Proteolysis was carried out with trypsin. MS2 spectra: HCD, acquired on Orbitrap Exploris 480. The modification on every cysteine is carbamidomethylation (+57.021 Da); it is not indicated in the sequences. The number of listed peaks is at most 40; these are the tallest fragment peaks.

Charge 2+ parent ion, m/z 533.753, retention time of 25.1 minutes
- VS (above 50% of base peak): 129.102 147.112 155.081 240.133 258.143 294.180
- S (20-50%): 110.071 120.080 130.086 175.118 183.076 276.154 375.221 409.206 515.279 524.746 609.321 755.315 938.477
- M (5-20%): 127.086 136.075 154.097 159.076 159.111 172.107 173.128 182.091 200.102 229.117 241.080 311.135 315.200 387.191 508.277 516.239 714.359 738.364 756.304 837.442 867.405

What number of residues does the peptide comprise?
A total of 9 residues.

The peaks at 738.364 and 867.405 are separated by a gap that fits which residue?
The difference is 129.041, which corresponds to glutamate (E), residue mass 129.043.

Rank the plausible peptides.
{"QAEETVDFK": "99%"}

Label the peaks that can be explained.
* 147.112 = y1
* 294.180 = y2
* 409.206 = y3
* 508.277 = y4
* 609.321 = y5
* 738.364 = y6
* 867.405 = y7
* 200.102 = b2
* 129.102 = y1-18
* 130.086 = y1-17
* 182.091 = b2-18
* 183.076 = b2-17
* 311.135 = b3-18
* 755.315 = b7-18
* 756.304 = b7-17
* 172.107 = a2
* 524.746 = parent-18^2
* 120.080 = Imm-F

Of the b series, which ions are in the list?
b2.